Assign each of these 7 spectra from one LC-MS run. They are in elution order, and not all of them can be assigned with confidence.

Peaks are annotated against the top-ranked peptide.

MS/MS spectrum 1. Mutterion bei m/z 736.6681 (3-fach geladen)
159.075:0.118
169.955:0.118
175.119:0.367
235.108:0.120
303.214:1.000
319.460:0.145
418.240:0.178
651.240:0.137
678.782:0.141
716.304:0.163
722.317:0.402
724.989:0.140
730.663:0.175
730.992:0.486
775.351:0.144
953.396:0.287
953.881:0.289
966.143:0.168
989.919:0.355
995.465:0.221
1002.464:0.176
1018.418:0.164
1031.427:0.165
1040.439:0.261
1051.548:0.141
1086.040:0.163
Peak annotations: {"175.119": "y1", "303.214": "y2", "418.240": "y3", "775.351": "y13++", "989.919": "y17++", "953.396": "b17++", "730.663": "p-H2O+++", "730.992": "p-NH3+++"}
Assignment: KTAENDGYEAIQLGFDDKR, carrying a calcium ion in place of two protons (+37.947 Da) at an undetermined site
Confidence: 0.40
Next best: another sequence or form (prob. 0.60)

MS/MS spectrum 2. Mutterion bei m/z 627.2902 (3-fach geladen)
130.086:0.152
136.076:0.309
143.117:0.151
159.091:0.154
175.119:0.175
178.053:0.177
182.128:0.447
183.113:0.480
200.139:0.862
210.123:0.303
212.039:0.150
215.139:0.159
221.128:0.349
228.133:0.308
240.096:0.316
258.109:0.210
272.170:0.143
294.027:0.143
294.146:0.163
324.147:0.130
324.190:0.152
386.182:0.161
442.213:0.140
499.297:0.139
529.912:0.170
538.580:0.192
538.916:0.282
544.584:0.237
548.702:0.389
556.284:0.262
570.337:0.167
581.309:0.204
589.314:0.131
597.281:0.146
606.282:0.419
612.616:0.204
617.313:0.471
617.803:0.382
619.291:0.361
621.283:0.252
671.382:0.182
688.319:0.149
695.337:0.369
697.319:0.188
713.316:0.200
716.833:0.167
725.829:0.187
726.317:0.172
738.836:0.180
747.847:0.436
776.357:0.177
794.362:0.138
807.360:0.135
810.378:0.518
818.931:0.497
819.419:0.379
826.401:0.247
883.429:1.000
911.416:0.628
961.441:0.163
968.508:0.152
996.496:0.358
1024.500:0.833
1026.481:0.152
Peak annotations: {"175.119": "y1", "272.170": "y2", "570.337": "y5", "671.382": "y6", "697.319": "y14++", "747.847": "y15++", "544.584": "y16+++", "386.182": "b3", "548.702": "b11++", "688.319": "y14-H2O++", "738.836": "y15-H2O++", "221.128": "a2", "621.283": "p-H2O+++"}
Assignment: TFHTGGVAGDDITQGLPR with a calcium ion in place of two protons (+37.947 Da) (unlocalised)
Confidence: 0.40
Next best: another sequence or form (prob. 0.60)

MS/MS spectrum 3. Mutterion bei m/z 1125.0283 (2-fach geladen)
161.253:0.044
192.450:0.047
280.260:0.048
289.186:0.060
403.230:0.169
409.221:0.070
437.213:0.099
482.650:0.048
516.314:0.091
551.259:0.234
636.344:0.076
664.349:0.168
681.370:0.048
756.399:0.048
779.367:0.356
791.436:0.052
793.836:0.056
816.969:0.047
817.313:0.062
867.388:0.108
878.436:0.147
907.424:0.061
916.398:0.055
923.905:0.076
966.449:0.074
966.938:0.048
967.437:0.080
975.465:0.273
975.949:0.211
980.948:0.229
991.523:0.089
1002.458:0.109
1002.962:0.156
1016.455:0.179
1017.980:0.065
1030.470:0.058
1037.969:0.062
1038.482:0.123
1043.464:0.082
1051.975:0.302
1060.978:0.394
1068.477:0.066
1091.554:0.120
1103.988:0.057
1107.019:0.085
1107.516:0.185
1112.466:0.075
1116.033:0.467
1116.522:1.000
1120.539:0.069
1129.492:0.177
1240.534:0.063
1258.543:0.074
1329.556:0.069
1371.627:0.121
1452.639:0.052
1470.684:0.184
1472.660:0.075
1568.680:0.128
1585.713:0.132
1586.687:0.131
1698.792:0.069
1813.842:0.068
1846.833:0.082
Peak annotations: {"289.186": "y3", "403.230": "y4", "516.314": "y5", "791.436": "y7", "1091.554": "y10", "1258.543": "y11", "1371.627": "y12", "1470.684": "y13", "1585.713": "y14", "1698.792": "y15", "975.465": "y17++", "1068.477": "y19++", "437.213": "b4", "551.259": "b5", "664.349": "b6", "779.367": "b7", "878.436": "b8", "991.523": "b9", "1329.556": "b12", "1586.687": "b14", "793.836": "b14++", "867.388": "b15++", "1846.833": "b16", "923.905": "b16++", "980.948": "b17++", "1016.455": "b18++", "1051.975": "b19++", "1240.534": "y11-H2O", "966.449": "y17-H2O++", "966.938": "y17-NH3++", "1568.680": "b14-H2O", "1043.464": "b19-NH3++", "409.221": "a4", "636.344": "a6", "1116.033": "p-H2O++", "1116.522": "p-NH3++", "967.437": "y17-NH3++ isotope"}
Assignment: LGEHNIDVLEGNEQFINAAK + a calcium ion in place of two protons (+37.947 Da) (site open)
Confidence: 0.90

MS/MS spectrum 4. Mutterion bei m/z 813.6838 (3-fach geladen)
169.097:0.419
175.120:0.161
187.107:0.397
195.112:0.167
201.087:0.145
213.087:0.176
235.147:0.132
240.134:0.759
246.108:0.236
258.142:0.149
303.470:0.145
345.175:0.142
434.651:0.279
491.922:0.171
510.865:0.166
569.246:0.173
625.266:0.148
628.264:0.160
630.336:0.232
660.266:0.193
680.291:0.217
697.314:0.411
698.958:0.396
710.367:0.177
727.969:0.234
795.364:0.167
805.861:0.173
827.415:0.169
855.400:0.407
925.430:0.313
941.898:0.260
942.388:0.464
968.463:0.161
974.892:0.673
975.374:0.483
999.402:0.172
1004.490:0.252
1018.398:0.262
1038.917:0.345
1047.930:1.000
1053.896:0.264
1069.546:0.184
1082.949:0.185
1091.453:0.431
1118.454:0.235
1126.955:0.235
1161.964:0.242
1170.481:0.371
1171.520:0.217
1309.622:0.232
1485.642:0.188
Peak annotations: {"569.246": "y5", "697.314": "y6", "925.430": "y8", "1309.622": "y12", "941.898": "y17++", "999.402": "y18++", "1047.930": "y19++", "1091.453": "y20++", "727.969": "y20+++", "1126.955": "y21++", "1170.481": "y22++", "187.107": "b2", "258.142": "b3", "345.175": "b4", "680.291": "y6-NH3", "1038.917": "y19-H2O++", "1082.949": "y20-NH3++", "1118.454": "y21-NH3++", "1161.964": "y22-NH3++", "169.097": "b2-H2O", "240.134": "b3-H2O", "213.087": "internal PD", "246.108": "internal SAS"}
Assignment: VSASPDSADVYMGPVIDQGSYDK, carrying a calcium ion in place of two protons (+37.947 Da) at an undetermined site
Confidence: 0.40
Next best: another sequence or form (prob. 0.60)

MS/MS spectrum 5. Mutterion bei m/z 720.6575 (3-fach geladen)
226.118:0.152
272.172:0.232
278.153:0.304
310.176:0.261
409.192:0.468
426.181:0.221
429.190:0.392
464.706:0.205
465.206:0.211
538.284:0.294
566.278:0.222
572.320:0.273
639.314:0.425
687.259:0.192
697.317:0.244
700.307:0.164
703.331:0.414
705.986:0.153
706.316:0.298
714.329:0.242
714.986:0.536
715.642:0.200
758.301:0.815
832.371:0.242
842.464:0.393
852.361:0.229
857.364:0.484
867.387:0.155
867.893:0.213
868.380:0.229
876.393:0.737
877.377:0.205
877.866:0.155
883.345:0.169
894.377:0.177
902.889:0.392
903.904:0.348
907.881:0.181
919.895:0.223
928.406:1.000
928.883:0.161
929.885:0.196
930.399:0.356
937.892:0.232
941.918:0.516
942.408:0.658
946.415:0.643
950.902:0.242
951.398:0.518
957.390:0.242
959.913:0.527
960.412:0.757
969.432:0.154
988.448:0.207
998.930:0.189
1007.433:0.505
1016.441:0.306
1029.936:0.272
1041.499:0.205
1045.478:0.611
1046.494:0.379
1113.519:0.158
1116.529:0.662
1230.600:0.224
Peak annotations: {"278.153": "y2", "409.192": "y3", "883.345": "y7", "852.361": "y14++", "902.889": "y15++", "959.913": "y16++", "1016.441": "y17++", "639.314": "b12++", "876.393": "b16++", "941.918": "b17++", "1007.433": "b18++", "894.377": "y15-NH3++", "950.902": "y16-H2O++", "951.398": "y16-NH3++", "946.415": "b9-H2O", "867.387": "b16-H2O++", "867.893": "b16-NH3++", "998.930": "b18-NH3++", "714.986": "p-NH3+++", "960.412": "y16++ isotope"}
Assignment: AGINTVQELANKTEEDMMK plus a calcium ion in place of two protons (+37.947 Da), site not determined
Confidence: 0.40
Next best: another sequence or form (prob. 0.60)

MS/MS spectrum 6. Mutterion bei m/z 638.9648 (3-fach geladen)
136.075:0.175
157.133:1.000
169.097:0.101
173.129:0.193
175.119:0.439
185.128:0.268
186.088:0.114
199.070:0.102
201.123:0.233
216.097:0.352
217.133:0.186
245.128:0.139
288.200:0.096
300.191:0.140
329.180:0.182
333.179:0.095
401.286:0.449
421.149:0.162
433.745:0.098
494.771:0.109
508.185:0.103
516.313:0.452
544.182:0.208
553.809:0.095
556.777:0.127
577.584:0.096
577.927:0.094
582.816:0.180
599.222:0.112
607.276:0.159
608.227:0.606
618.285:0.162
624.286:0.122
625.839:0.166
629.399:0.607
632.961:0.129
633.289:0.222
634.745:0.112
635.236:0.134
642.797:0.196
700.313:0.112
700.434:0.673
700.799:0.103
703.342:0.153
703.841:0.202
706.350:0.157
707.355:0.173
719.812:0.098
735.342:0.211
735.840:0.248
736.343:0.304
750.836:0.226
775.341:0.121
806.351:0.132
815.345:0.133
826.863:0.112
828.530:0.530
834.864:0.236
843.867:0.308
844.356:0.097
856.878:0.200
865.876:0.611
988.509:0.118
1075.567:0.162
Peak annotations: {"175.119": "y1", "288.200": "y2", "401.286": "y3", "516.313": "y4", "629.399": "y5", "700.434": "y6", "828.530": "y7", "556.777": "y9++", "642.797": "y11++", "700.313": "y12++", "750.836": "y13++", "815.345": "y14++", "865.876": "y15++", "185.128": "b2", "608.227": "b11++", "806.351": "y14-H2O++", "856.878": "y15-H2O++", "599.222": "b11-H2O++", "634.745": "b12-H2O++", "635.236": "b12-NH3++", "157.133": "a2", "632.961": "p-H2O+++", "633.289": "p-NH3+++"}
Assignment: ALTETDGDMDKAIDLLR plus a calcium ion in place of two protons (+37.947 Da), site not determined
Confidence: 0.90

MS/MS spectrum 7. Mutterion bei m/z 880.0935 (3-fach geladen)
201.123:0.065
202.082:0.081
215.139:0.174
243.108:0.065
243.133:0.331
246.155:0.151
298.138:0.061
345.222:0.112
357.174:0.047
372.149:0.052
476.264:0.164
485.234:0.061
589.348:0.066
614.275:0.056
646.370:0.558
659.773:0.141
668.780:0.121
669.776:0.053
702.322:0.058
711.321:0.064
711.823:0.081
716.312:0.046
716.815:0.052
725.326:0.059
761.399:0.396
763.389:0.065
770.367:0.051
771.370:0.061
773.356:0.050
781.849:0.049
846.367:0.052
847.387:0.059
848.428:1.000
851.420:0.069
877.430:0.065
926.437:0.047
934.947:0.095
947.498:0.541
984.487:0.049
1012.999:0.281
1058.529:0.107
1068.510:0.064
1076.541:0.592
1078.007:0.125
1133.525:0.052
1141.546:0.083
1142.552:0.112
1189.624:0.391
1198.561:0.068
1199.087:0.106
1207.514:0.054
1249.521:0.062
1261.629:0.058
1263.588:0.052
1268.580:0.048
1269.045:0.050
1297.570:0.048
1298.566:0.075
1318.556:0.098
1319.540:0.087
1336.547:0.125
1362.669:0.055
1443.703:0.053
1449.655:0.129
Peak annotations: {"246.155": "y2", "345.222": "y3", "476.264": "y4", "589.348": "y5", "646.370": "y6", "761.399": "y7", "848.428": "y8", "947.498": "y9", "1076.541": "y10", "1189.624": "y11", "877.430": "y16++", "934.947": "y17++", "984.487": "y18++", "1012.999": "y19++", "1141.546": "y21++", "1198.561": "y22++", "243.133": "b2", "357.174": "b3", "485.234": "b4", "614.275": "b5", "770.367": "b7", "1249.521": "b11", "1336.547": "b12", "1449.655": "b13", "1058.529": "y10-H2O", "926.437": "y17-NH3++", "1068.510": "y20-H2O++", "1318.556": "b12-H2O", "1319.540": "b12-NH3", "215.139": "a2", "201.123": "internal SI", "243.108": "internal NQ", "372.149": "internal ENQ"}
Assignment: IENQEGVDNIDSILEVSDGLMVAR and a sodium ion in place of a proton (+21.982 Da), position not fixed by the fragments
Confidence: 0.90

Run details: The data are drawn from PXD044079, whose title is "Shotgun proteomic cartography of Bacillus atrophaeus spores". Organism: Bacillus atrophaeus ATCC 9372. Digested with trypsin. Spectra from Q Exactive HF.